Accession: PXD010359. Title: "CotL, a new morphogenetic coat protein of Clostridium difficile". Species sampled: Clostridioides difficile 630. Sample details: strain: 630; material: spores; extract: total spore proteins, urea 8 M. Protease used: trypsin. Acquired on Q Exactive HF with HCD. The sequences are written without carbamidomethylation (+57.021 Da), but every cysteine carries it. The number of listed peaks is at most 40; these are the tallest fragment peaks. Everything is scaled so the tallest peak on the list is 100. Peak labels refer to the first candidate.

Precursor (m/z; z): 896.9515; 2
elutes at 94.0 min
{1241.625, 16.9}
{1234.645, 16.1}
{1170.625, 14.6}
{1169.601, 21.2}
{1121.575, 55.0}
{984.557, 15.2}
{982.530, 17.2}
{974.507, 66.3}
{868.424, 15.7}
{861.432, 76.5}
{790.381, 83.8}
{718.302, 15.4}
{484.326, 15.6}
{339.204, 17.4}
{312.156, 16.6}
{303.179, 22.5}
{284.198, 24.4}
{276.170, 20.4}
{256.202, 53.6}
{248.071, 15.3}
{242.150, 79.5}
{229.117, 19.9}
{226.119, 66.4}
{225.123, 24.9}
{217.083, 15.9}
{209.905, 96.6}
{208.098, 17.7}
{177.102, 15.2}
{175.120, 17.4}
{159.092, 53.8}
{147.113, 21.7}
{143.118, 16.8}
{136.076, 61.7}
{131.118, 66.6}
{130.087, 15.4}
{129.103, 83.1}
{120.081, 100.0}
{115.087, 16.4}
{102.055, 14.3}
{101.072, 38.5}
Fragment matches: y1 +R 175.120 | y3 +AG 303.179 | y8 790.381 | y9 +A 861.432 | y10 +I 974.507 | y11 +F 1121.575 | y12 +L 1234.645 | a2 177.102 | internal-AGP 226.119 | internal-IAG 242.150 | internal-PQL 339.204 | imm Q 101.072 | imm E 102.055 | imm F 120.081
Ranking:
1) GFEPQLFIAGPAFN(+0.98)AGR 85%
Calculated monoisotopic mass: 1791.8944 Da | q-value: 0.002 | From protein: Glycine reductase complex component B gamma subunit (Selenocysteine) (grdB, Q185M3) | Precursor neutral mass: 1791.888 Da | Order not fixed by the main ion series: G1-Q5, G10-N14, A15-G16